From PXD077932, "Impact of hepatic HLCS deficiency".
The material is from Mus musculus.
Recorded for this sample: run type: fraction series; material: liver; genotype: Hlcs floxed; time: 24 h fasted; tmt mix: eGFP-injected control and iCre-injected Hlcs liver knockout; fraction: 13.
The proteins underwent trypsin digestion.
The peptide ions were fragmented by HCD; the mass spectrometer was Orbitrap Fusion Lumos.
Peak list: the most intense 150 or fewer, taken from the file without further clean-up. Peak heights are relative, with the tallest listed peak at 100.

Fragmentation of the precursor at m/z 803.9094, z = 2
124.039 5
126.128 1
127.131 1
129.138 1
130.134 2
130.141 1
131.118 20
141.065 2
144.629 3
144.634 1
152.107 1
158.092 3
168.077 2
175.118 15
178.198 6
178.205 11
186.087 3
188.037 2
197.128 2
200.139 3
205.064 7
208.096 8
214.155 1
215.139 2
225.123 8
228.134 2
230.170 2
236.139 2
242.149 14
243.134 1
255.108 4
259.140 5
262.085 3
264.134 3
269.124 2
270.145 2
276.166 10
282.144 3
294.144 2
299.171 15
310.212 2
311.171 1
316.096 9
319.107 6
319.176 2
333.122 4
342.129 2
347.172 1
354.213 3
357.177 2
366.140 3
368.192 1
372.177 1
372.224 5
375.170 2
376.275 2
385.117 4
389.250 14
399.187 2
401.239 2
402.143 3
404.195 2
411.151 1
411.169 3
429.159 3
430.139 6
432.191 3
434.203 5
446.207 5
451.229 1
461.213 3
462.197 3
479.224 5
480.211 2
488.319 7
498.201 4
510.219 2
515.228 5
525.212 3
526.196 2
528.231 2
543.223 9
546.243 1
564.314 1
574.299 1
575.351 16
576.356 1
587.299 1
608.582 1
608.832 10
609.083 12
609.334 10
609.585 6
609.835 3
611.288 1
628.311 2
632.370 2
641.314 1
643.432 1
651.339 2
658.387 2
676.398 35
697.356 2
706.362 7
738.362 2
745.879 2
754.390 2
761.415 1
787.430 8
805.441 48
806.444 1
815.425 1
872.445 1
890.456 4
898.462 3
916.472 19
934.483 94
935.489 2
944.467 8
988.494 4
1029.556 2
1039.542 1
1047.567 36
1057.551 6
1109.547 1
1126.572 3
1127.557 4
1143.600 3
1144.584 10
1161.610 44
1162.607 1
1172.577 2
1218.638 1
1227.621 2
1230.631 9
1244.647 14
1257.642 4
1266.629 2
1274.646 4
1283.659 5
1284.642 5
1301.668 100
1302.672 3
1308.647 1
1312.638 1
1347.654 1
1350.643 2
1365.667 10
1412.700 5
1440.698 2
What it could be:
1) LQGM[Oxidation]NLEETSVLTR [99%]
Elemental formula: C66H115N19O25S; Precursor mass error: +0.6 ppm; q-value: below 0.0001; Species: Mus musculus; Measured neutral mass: 1605.804 Da; Stretches of unproven order: L1-Q2
Peak identities: 126.128 reporter ion, 127.131 reporter ion, 129.138 reporter ion, 130.134 reporter ion, 130.141 reporter ion, 158.092 y1-17, 175.118 y1, 186.087 int. QG, 197.128 int. LT-18, 200.139 int. NL-28, 205.064 int. GM[Oxidation], 214.155 a2, 215.139 int. LT, 225.123 b2-17, 228.134 int. NL, 242.149 b2, 243.134 int. LE, 259.140 y2-17, 262.085 int. M[Oxidation]N, 276.166 y2, 282.144 b3-17, 299.171 b3, 319.107 int. GM[Oxidation]N, 333.122 int. QGM[Oxidation], 357.177 int. NLE, 372.177 int. LEE, 372.224 y3-17, 375.170 int. M[Oxidation]NL, 389.250 y3, 401.239 int. TSVL, 432.191 int. GM[Oxidation]NL, 446.207 b4, 488.319 y4, 543.223 b5-17, 575.351 y5, 576.356 y5 M+1, 609.334 b6-64, 658.387 y6-18, 676.398 y6, 738.362 y13-18^2, 787.430 y7-18, 916.472 y8-18, 934.483 y8, 935.489 y8 M+1, 1029.556 y9-18, 1047.567 y9, 1143.600 y10-18, 1144.584 y10-17, 1161.610 y10, 1162.607 y10 M+1, 1244.647 y11-64, 1301.668 y12-64, 1302.672 y12-64 M+1, 1308.647 y11, 1347.654 y12-18, 1365.667 y12